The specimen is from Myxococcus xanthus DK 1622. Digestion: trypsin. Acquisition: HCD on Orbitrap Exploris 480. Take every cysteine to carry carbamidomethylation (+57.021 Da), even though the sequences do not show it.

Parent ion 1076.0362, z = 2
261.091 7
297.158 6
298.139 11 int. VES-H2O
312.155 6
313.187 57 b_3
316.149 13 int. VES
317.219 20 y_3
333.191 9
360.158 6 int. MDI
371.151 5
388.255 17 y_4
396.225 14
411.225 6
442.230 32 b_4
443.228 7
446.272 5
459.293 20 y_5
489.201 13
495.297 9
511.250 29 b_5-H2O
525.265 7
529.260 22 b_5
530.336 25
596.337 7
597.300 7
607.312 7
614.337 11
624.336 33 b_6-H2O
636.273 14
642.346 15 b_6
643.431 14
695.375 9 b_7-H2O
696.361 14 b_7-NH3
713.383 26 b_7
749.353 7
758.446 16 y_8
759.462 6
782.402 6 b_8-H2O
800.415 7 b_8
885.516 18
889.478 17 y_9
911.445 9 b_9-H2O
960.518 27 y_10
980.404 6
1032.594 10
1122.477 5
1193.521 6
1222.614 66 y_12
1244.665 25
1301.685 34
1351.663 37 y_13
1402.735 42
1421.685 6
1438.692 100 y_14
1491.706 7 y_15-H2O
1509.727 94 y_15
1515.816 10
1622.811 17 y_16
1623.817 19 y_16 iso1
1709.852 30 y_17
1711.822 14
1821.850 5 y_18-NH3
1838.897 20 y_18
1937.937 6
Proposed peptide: NVVESLASEFDAMDIAAAAVK, 99%
Modifications: none
Formula: C93H151N23O33S
Theoretical neutral mass: 2150.0565 Da
Mass error: +0.6 ppm
Share of listed intensity explained: 68%
Backbone bonds with an ion: 13 of 20
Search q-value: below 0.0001